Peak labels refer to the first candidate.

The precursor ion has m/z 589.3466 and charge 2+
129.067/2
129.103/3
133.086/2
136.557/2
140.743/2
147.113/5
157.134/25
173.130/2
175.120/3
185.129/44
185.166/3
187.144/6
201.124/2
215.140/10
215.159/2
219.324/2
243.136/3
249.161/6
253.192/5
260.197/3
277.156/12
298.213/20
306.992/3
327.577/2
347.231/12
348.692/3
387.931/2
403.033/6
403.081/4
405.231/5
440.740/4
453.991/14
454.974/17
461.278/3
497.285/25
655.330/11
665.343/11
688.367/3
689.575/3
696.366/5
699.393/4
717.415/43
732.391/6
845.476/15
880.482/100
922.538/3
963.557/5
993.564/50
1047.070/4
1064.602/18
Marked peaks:
- 147.11: y1
- 260.20: y2
- 347.23: y3
- 717.42: y6
- 880.48: y7
- 440.74: y7 2+
- 993.56: y8
- 497.29: y8 2+
- 1064.60: y9
- 185.13: b2
- 298.21: b3
- 461.28: b4
- 129.10: y1-H2O
- 157.13: a2
- 173.13: internal SL-CO
- 201.12: internal SL
- 215.14: internal EL-CO
- 243.14: internal EL
- 249.16: internal IY-CO
- 277.16: internal IY
Candidate: LAIYELQSLK
Estimated probability: 99%
Lower-ranked matches: nothing close
Modified residues: none
Formula: C55H92N12O16
Theoretical neutral mass: 1176.6754 Da
Matched intensity: 72%
Species: Homo sapiens
Neutral mass: 1176.679 Da
Order taken from the database: E5-Q7

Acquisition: Sample from Homo sapiens. Fragmented using HCD.